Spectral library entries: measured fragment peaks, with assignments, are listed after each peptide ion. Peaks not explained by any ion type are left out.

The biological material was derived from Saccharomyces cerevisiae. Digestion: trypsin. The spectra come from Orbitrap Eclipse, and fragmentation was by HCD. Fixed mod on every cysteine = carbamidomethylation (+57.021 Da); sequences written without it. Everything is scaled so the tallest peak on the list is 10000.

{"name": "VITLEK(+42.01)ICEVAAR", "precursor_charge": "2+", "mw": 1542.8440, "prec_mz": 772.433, "mz": [175.119, 185.165, 213.160, 314.208, 317.194, 705.336, 818.420, 988.525, 1117.567, 1230.656, 1331.701], "intensity": [10000, 4239, 2013, 2280, 1822, 6460, 6205, 5826, 7344, 3425, 6394], "ann": ["y(1)", "a(2)", "b(2)", "b(3)", "y(3)", "y(6)", "y(7)", "y(8)", "y(9)", "y(10)", "y(11)"]}
Match probability: 99%

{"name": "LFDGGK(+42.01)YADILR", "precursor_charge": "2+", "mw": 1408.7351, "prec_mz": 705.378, "mz": [126.091, 136.076, 143.118, 175.119, 233.166, 261.160, 285.157, 288.204, 401.288, 516.315, 587.353, 750.416, 920.520, 977.543, 1016.554, 1034.564, 1149.592, 1296.661], "intensity": [10000, 2177, 1705, 4883, 5962, 1283, 1060, 1359, 1438, 1212, 2856, 5396, 1265, 1393, 1718, 4622, 8506, 903], "ann": ["immonium K(ac)-NH3", "immonium Y", "immonium K(ac)", "y(1)", "a(2)", "b(2)", "internal-GGK(+42.01)", "y(2)", "y(3)", "y(4)", "y(5)", "y(6)", "y(7)", "y(8)", "y(9)-H2O", "y(9)", "y(10)", "y(11)"]}
Match probability: 99%

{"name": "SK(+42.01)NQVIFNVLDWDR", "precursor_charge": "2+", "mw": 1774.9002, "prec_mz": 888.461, "mz": [175.119, 240.135, 243.109, 258.145, 285.157, 290.147, 342.178, 354.178, 355.162, 372.189, 413.215, 476.226, 483.222, 500.248, 512.285, 571.321, 581.306, 582.290, 591.253, 599.317, 704.339, 803.406, 917.449, 1055.563, 1064.518, 1177.602, 1276.672, 1387.707, 1404.732, 1501.750, 1518.776], "intensity": [1910, 406, 1443, 4697, 334, 435, 1210, 266, 310, 1755, 251, 3372, 591, 2788, 251, 450, 572, 1013, 1803, 2085, 1896, 1089, 2949, 318, 8242, 10000, 4702, 495, 1763, 510, 3752], "ann": ["y(1)", "b(2)-H2O", "internal-NQ", "b(2)", "internal-K(+42.01)N", "y(2)", "internal-NQV", "b(3)-H2O", "b(3)-NH3", "b(3)", "internal-K(+42.01)NQ", "y(3)", "b(4)-NH3", "b(4)", "internal-K(+42.01)NQV", "a(5)", "b(5)-H2O", "b(5)-NH3", "y(4)", "b(5)", "y(5)", "y(6)", "y(7)", "b(9)-NH3", "y(8)", "y(9)", "y(10)", "y(11)-NH3", "y(11)", "y(12)-NH3", "y(12)"]}
Match probability: 99%

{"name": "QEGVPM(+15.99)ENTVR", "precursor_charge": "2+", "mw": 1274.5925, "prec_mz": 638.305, "mz": [175.120, 230.115, 240.099, 241.082, 245.095, 258.109, 274.187, 297.121, 298.104, 315.131, 386.204, 396.189, 399.711, 414.200, 422.704, 431.709, 489.279, 618.322, 629.299, 701.360, 765.359, 798.412, 844.393, 845.384, 862.409, 954.501, 961.483, 1018.500], "intensity": [629, 837, 921, 831, 174, 1605, 176, 1104, 743, 2072, 579, 2045, 930, 661, 185, 3967, 623, 706, 2192, 287, 621, 8628, 182, 315, 10000, 1873, 269, 1493], "ann": ["y(1)", "a(2)", "b(2)-H2O", "b(2)-NH3", "internal-PM(+15.99)", "b(2)", "y(2)", "b(3)-H2O", "b(3)-NH3", "b(3)", "a(4)", "b(4)-H2O", "y(7)-CH4SO^2", "b(4)", "y(7)-H2O^2", "y(7)^2", "y(4)", "y(5)", "precursor-H2O^2", "y(6)-CH4SO", "y(6)", "y(7)-CH4SO", "y(7)-H2O", "y(7)-NH3", "y(7)", "y(9)-CH4SO", "y(8)", "y(9)"]}
Match probability: 99%